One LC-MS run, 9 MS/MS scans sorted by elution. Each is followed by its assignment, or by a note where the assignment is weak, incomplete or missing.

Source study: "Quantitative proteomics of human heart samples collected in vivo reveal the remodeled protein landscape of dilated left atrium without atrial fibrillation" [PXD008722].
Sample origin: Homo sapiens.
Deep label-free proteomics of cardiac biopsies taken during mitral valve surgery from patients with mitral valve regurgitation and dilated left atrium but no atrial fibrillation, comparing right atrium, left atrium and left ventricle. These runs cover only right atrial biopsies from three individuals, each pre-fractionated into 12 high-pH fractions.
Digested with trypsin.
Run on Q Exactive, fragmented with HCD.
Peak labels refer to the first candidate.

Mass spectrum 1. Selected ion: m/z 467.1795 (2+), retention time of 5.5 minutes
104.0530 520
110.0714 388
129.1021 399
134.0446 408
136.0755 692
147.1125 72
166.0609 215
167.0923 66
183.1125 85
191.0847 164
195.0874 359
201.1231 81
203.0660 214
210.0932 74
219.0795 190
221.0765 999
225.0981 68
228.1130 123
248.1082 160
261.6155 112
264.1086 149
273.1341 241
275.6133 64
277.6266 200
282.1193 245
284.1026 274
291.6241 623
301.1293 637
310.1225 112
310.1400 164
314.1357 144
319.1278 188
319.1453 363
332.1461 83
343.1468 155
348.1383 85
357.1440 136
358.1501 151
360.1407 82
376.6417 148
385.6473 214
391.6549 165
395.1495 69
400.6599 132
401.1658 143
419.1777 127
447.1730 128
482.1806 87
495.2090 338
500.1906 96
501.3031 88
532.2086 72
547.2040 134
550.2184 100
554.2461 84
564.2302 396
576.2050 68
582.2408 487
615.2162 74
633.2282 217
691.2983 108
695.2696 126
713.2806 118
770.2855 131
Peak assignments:
- 221.0765: y2+
- 136.0755: Imm-Y
- 301.1293: b2+
- 291.6241: b5++
- 104.0530: Imm-M
- 582.2408: b5+
- 134.0446: y1+
- 564.2302: b5-H2O+
- 110.0714: Imm-H
- 195.0874: HG internal
- 495.2090: b4+
- 282.1193: GHS internal
- 273.1341: a2+
- 633.2282: y6+
- 203.0660: y2-H2O+
- 385.6473: y7++
- 219.0795: SM internal
- 391.6549: b7-H2O++
- 191.0847: SM-CO internal
- 248.1082: b4++
- 358.1501: b3+
- 264.1086: GHS-H2O internal
- 376.6417: y7-H2O++
- 357.1440: b6++
- 400.6599: b7++
- 770.2855: y7+
- 419.1777: HGHS internal
- 695.2696: b6-H2O+
- 713.2806: b6+
- 348.1383: b6-H2O++
- 554.2461: a5+
- 332.1461: HGH internal
- 615.2162: y6-H2O+
- 225.0981: HS internal
- 576.2050: y5+
- 167.0923: HG-CO internal
Likeliest peptide: YHGHSMSD (99%)
Calculated mass: 932.3447 Da
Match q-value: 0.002

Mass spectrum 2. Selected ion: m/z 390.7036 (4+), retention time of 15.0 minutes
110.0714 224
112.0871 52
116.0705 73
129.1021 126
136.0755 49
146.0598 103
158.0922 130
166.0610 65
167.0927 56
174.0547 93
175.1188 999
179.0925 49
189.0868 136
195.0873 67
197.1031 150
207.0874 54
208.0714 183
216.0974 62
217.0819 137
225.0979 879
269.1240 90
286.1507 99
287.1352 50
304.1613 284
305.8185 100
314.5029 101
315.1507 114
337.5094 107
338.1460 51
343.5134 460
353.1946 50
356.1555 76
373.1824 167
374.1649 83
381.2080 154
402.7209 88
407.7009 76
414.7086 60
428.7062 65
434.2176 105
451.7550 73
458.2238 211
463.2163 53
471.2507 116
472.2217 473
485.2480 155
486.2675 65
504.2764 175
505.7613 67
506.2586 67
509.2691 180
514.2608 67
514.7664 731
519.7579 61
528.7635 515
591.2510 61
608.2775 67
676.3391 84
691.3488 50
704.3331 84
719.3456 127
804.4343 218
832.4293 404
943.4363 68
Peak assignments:
- 175.1188: y1+
- 225.0979: b2+
- 528.7635: b8++
- 472.2217: b7++
- 304.1613: y2+
- 110.0714: Imm-H
- 509.2691: y8++
- 504.2764: y4+
- 373.1824: y3-H2O+
- 197.1031: a2+
- 217.0819: SE internal
- 189.0868: SE-CO internal
- 158.0922: y1-NH3+
- 315.1507: b7+++
- 286.1507: y2-H2O+
- 374.1649: y3-NH3+
- 407.7009: b6++
- 451.7550: y7++
- 943.4363: b7+
- 514.2608: DREL internal
- 486.2675: y4-H2O+
- 591.2510: W[+3.9949]DRE internal
- 519.7579: b8-H2O++
- 207.0874: b2-H2O+
- 463.2163: b7-H2O++
- 112.0871: Imm-R-NH3
- 287.1352: y2-NH3+
- 353.1946: b3+
Likeliest peptide: SHKW[+3.9949]DRELISER (90%)
Calculated mass: 1558.7852 Da
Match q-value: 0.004
Protein: Hemopexin (HPX, P02790)

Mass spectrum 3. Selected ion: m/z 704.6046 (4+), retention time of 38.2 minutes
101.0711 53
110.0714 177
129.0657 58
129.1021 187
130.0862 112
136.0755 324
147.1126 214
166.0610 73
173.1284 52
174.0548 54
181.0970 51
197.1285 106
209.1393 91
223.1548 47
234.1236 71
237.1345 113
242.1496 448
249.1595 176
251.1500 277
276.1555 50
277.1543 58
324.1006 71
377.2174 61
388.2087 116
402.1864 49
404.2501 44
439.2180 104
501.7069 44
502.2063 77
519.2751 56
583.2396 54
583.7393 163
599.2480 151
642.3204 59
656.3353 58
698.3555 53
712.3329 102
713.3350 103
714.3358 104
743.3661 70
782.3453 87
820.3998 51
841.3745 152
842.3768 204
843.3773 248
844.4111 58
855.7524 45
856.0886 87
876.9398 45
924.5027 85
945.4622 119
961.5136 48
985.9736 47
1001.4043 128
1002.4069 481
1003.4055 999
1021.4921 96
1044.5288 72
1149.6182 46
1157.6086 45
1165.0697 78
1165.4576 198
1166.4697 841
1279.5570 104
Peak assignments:
- 251.1500: b2+
- 147.1126: y1+
- 129.1021: y1-H2O+
- 110.0714: Imm-H
- 945.4622: y9+
- 388.2087: b3+
- 130.0862: y1-NH3+
- 1021.4921: y18++
- 856.0886: y23+++ isotope
- 1165.0697: y21++
- 1044.5288: y10+
- 743.3661: y7+
- 656.3353: y6+
- 844.4111: y8+
- 519.2751: y5+
- 698.3555: y13++
- 820.3998: y15++
- 223.1548: a2+
- 985.9736: y17++
- 1157.6086: y11+
- 855.7524: y23+++
- 876.9398: y16++
- 404.2501: y4+
Likeliest peptide: LHHVSSLAW[+31.9898]LDEHTLVTTSHDASVK (90%)
Calculated mass: 2814.3937 Da
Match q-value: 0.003
Protein: WD repeat-containing protein 1 (WDR1, O75083)

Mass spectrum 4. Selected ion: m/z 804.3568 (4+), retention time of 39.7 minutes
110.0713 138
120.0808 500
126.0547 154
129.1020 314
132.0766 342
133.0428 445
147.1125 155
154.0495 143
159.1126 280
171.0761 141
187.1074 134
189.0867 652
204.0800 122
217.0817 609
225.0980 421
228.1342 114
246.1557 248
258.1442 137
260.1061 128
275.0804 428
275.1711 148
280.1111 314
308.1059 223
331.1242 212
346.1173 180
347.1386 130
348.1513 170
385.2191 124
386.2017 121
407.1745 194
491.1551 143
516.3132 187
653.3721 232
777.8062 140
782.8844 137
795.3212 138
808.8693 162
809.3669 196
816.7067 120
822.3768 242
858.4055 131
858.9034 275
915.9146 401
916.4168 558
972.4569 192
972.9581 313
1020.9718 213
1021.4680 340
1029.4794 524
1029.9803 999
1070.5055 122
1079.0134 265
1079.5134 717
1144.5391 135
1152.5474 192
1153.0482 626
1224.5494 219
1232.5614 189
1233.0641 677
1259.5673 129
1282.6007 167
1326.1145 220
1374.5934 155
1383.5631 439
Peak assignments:
- 1029.9803: y17++ isotope
- 1079.5134: y18++ isotope
- 1233.0641: y20++ isotope
- 189.0867: a2+
- 1153.0482: y19++ isotope
- 217.0817: b2+
- 916.4168: y15++ isotope
- 1029.4794: y17++
- 120.0808: Imm-F
- 133.0428: Imm-C(cam)
- 915.9146: y15++
- 1021.4680: y17-NH3++ isotope
- 129.1020: y1-H2O+
- 972.9581: y16++ isotope
- 858.9034: y14++ isotope
- 1079.0134: y18++
- 653.3721: y5+
- 1020.9718: y17-NH3++
- 331.1242: b3+
- 809.3669: y13++ isotope
- 407.1745: VC[+57.0215]F internal
- 972.4569: y16++
- 1152.5474: y19++
- 1232.5614: y20++
- 516.3132: y4+
- 346.1173: NC[+57.0215]A internal
- 808.8693: y13++
- 147.1125: y1+
- 1374.5934: y11+
- 275.1711: y2+
- 491.1551: b4+
- 110.0713: Imm-H
- 258.1442: y2-NH3+
- 858.4055: y14++
- 347.1386: SVC[+57.0215] internal
- 1259.5673: y10+
- 385.2191: y3-H2O+
- 1070.5055: y18-NH3++
- 386.2017: y3-NH3+
Likeliest peptide: SENC[+57.0215]ASVC[+57.0215]FVNLDVNKDEC[+57.0215]STEHLQQK isolated at M+3 (55%); else SENC[+57.0215]ASVC[+57.0215]FVN[+0.9840]LDVNKDEC[+57.0215]STEHLQQK isolated at M+2 (40%)
Protein: A-kinase anchor protein SPHKAP (SPHKAP, Q2M3C7)

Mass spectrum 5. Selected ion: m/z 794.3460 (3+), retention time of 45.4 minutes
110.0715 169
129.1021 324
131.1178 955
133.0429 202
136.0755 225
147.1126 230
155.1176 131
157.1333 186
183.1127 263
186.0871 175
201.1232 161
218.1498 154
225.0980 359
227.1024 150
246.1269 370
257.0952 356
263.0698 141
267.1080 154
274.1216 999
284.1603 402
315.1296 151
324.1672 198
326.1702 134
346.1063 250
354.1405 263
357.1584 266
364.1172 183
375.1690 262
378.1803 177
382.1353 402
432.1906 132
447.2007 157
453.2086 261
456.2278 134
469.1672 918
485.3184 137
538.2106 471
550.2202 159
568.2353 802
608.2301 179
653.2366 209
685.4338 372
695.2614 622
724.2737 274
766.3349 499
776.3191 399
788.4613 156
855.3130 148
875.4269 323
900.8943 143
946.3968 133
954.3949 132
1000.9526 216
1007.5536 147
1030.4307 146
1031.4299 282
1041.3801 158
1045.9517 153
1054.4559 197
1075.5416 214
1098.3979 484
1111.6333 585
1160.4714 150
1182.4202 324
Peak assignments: no ion series assigned
Likeliest peptide: unassigned

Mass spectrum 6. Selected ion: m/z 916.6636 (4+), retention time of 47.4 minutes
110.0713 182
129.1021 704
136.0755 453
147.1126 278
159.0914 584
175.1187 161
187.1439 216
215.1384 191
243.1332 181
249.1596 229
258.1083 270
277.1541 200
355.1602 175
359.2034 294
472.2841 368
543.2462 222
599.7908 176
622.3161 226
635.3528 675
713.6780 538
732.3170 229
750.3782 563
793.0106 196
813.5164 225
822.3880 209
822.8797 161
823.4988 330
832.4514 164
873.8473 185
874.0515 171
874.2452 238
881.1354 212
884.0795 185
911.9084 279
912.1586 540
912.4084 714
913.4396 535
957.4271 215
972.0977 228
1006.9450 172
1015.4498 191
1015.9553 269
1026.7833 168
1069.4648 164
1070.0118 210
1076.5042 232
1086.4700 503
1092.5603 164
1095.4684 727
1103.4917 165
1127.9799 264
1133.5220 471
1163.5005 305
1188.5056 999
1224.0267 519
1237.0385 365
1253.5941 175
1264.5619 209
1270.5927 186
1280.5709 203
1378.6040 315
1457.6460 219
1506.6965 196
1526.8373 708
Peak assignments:
- 1188.5056: y18++
- 1095.4684: y17++
- 912.4084: precursor-NH3++++ isotope
- 635.3528: y5+
- 159.0914: Imm-W
- 750.3782: y6+
- 912.1586: precursor-NH3++++
- 913.4396: y7+
- 1224.0267: y19++
- 1086.4700: b10-NH3+
- 1133.5220: y9+
- 136.0755: Imm-Y
- 472.2841: y4+
- 1378.6040: y11+
- 1163.5005: b29+++
- 359.2034: y3+
- 911.9084: precursor-H2O++++
- 258.1083: b2+
- 1015.9553: y16++ isotope
- 1076.5042: y8+
- 249.1596: YI-CO internal
- 732.3170: b6-NH3+
- 972.0977: y24+++
- 543.2462: b10-H2O++
- 1457.6460: y24++
- 957.4271: b9-NH3+
- 822.3880: y13++
- 1264.5619: y10+
- 1280.5709: y20++
- 277.1541: YI internal
- 1506.6965: y12+
- 1015.4498: y16++
- 215.1384: EL-CO internal
- 1270.5927: b12-NH3+
- 110.0713: Imm-H
- 243.1332: EL internal
- 599.7908: b11-H2O++
- 355.1602: PGAE internal
- 1006.9450: y16-NH3++
- 1103.4917: b10+
- 175.1187: y1+
Likeliest peptide: QEAEKYPGAELAWC[+57.0215]QEEHKNMGYYDYISPR isolated at M+1 (99%)
Calculated mass: 3661.6242 Da
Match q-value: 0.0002
Protein: 2-oxoglutarate dehydrogenase-like, mitochondrial (OGDHL, Q9ULD0)

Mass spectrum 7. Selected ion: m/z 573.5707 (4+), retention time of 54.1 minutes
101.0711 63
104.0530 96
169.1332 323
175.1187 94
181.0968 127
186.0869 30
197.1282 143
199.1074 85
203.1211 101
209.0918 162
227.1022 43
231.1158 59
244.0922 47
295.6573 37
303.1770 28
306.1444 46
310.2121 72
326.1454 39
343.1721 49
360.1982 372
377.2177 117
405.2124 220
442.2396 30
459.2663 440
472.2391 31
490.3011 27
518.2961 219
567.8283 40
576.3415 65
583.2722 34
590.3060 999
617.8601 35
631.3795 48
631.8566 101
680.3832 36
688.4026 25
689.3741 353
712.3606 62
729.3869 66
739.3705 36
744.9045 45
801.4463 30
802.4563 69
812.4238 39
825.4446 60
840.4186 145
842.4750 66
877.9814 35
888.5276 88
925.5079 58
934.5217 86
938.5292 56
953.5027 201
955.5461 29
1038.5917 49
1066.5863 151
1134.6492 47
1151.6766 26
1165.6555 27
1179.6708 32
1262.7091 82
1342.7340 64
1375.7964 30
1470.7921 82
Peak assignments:
- 590.3060: y5+
- 459.2663: y4+
- 360.1982: y3+
- 689.3741: y6+
- 169.1332: PV-CO internal
- 405.2124: b4-H2O+
- 518.2961: b5-H2O+
- 209.0918: b2-H2O+
- 197.1282: PV internal
- 203.1211: VM-CO internal
- 104.0530: Imm-M
- 175.1187: y1+
- 888.5276: b8-H2O+
- 934.5217: y16++
- 199.1074: a2+
- 1470.7921: b13-H2O+
- 310.2121: PVL internal
- 802.4563: y7+
- 842.4750: b15-NH3++
- 1342.7340: b12-H2O+
- 101.0711: Imm-Q
- 231.1158: VM internal
- 343.1721: y3-NH3+
- 631.3795: b6-H2O+
- 244.0922: DQ internal
- 306.1444: b3-H2O+
- 744.9045: b13++
- 227.1022: b2+
- 295.6573: y5++
- 877.9814: y15++
- 583.2722: PLEDQ internal
- 186.0869: GQ internal
- 801.4463: b14++
- 442.2396: y4-NH3+
- 303.1770: y2+
Likeliest peptide: EPPVLITRPLEDQLVMVGQR isolated at M+1 (99%)
Calculated mass: 2289.2515 Da
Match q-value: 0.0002
Protein: Myosin-binding protein C, cardiac-type (MYBPC3, Q14896)

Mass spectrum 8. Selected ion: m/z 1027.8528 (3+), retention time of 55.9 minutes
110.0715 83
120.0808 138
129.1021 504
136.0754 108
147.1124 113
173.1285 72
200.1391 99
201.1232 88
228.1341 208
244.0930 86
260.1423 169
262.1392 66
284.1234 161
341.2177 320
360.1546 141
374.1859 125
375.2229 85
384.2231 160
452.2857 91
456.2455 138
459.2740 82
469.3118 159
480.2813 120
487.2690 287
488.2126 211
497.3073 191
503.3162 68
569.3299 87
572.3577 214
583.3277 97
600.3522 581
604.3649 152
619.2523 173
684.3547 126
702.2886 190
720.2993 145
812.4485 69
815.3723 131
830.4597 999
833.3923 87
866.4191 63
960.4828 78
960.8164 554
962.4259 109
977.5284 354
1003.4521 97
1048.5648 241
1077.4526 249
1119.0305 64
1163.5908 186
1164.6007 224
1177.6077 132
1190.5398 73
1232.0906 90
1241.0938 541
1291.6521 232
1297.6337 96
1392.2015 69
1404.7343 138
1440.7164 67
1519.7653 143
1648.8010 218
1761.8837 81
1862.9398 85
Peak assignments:
- 830.4597: y7+
- 600.3522: b5+
- 1241.0938: y21++
- 129.1021: y1-H2O+
- 977.5284: y8+
- 341.2177: NLI internal
- 487.2690: b4+
- 1048.5648: y9+
- 1291.6521: y11+
- 1648.8010: y14+
- 572.3577: a5+
- 488.2126: PFDQ internal
- 228.1341: NL internal
- 619.2523: PFDQM internal
- 260.1423: b2+
- 469.3118: KNLI internal
- 604.3649: y5+
- 720.2993: PFDQMT internal
- 1519.7653: y13+
- 360.1546: PFD internal
- 1404.7343: y12+
- 456.2455: PETK internal
- 120.0808: Imm-F
- 1177.6077: y10+
- 684.3547: PETKLD internal
- 374.1859: b3+
- 147.1124: y1+
- 200.1391: NL-CO internal
- 583.3277: b5-NH3+
- 1297.6337: y22++
- 1232.0906: y21-H2O++
- 569.3299: PETKL internal
- 244.0930: DQ internal
- 1862.9398: y16+
- 375.2229: y3+
- 459.2740: a4+
- 1761.8837: y15+
- 812.4485: y7-H2O+
- 503.3162: y4+
- 262.1392: y2+
- 1119.0305: y19++
Likeliest peptide: MKNLIPFDQMTIEDLNEAFPETKLDK isolated at M+1 (99%)
Calculated mass: 3079.5246 Da
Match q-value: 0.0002
Protein: ATP synthase peripheral stalk subunit d, mitochondrial (ATP5PD, O75947)

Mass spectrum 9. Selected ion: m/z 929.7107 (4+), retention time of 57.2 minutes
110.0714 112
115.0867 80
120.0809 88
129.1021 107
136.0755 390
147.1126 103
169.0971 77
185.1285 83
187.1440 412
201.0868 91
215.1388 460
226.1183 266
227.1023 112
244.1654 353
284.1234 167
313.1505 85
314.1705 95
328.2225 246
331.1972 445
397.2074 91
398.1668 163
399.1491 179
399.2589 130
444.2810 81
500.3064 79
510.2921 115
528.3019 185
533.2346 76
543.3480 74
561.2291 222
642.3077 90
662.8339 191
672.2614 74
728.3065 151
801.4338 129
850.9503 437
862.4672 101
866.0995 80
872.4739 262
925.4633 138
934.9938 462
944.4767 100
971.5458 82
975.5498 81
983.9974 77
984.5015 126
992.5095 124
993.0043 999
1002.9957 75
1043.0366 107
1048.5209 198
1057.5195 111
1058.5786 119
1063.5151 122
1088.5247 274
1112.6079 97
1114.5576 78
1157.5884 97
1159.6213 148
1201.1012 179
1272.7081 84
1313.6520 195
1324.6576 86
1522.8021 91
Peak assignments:
- 993.0043: y18++
- 215.1388: b2+
- 331.1972: y3+
- 187.1440: a2+
- 136.0755: Imm-Y
- 244.1654: y2+
- 1088.5247: b10+
- 226.1183: PQ internal
- 872.4739: y8+
- 328.2225: b3+
- 561.2291: PEGNY internal
- 1048.5209: y19-H2O++
- 528.3019: b5+
- 1201.1012: y22++
- 284.1234: PEG internal
- 398.1668: PEGN internal
- 1159.6213: y11+
- 925.4633: b9+
- 399.2589: b4+
- 801.4338: y7+
- 984.5015: y18-NH3++
- 1058.5786: y10+
- 510.2921: b5-H2O+
- 227.1023: EP internal
- 110.0714: Imm-H
- 1057.5195: y19++
- 129.1021: y1-H2O+
- 147.1126: y1+
- 944.4767: y17++
- 1157.5884: y21++
- 314.1705: y3-NH3+
- 201.0868: AE internal
- 1522.8021: y14+
- 642.3077: PQSSIE internal
- 313.1505: PQS internal
- 1272.7081: y12+
- 185.1285: LA internal
- 971.5458: y9+
- 444.2810: y4+
- 500.3064: a5+
- 983.9974: y18-H2O++
- 543.3480: y5+
Likeliest peptide: TLLAEPEGNYPQSSIEPPMHSYLTSVAEEVLSPK isolated at M+2 (90%); else TLLAEPEGNYPQ[+0.9840]SSIEPPMHSYLTSVAEEVLSPK isolated at M+1 (5%)
Calculated mass: 3712.8182 Da
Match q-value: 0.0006
Protein: Titin (TTN, Q8WZ42)